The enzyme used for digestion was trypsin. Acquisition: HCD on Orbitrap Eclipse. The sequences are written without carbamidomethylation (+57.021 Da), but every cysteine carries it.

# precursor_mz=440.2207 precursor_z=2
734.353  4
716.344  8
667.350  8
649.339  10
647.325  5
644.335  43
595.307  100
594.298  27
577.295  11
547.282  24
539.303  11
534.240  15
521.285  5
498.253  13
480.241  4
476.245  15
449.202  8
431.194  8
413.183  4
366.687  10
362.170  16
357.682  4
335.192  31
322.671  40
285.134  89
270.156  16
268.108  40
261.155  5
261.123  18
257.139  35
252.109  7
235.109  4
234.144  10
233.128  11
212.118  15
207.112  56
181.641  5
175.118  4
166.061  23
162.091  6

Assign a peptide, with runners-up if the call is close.
FHPYTSK
Assignment confidence: 99%
Close rivals: none in contention

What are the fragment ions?
233.128 internal PY-CO, 234.144 y2, 257.139 a2, 261.123 internal PY, 285.134 b2, 335.192 y3, 357.682 y6-H2O²⁺, 362.170 internal PYT, 366.687 y6²⁺, 449.202 internal PYTS, 480.241 y4-H2O, 498.253 y4, 577.295 y5-H2O, 595.307 y5

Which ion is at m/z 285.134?
At m/z 285.134 the ion is b2, which denotes the first 2 residues (FH), charge 1+.

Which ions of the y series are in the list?
y2, y3, y4, y5 and y6.